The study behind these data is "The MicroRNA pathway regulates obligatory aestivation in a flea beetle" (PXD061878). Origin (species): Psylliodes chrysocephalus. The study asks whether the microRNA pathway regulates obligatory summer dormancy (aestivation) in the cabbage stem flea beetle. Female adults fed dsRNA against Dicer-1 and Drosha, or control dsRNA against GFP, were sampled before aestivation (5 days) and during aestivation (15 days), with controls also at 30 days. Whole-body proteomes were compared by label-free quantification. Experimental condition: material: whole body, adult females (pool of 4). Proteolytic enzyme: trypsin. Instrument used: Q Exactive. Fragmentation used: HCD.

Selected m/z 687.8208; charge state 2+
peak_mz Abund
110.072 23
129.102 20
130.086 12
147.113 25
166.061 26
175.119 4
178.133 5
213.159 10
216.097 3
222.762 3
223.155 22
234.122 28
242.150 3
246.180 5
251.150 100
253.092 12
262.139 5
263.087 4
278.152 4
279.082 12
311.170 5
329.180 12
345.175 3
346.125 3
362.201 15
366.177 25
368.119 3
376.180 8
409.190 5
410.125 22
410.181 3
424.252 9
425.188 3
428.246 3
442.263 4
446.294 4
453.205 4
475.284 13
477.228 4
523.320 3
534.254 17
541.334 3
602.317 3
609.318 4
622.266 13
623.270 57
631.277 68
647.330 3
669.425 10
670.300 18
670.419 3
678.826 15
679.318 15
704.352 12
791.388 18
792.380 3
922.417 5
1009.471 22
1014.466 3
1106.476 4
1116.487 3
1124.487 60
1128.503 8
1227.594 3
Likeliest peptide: LHDSMSGLGTNDK
Probability correct: 99%
Calculated monoisotopic mass: 1373.6245 Da | Bond coverage: 12 of 12 | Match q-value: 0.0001 | Precursor neutral mass: 1373.627 Da | Order not fixed by the main ion series: none
Marked peaks: 251.150 = b2+, 631.277 = y12++, 1124.487 = y11+, 366.177 = b3+, 147.113 = y1+, 110.072 = imm H, 1009.471 = y10+, 223.155 = a2+, 129.102 = y1-H2O+, 791.388 = y8+, 534.254 = y5+, 622.266 = y12-H2O++, 329.180 = internal GLGT, 253.092 = internal HD, 130.086 = y1-NH3+, 704.352 = y7+, 376.180 = y3+, 262.139 = y2+, 922.417 = y9+, 477.228 = y4+, 1106.476 = y11-H2O+, 453.205 = b4+, 647.330 = y6+, 216.097 = internal TN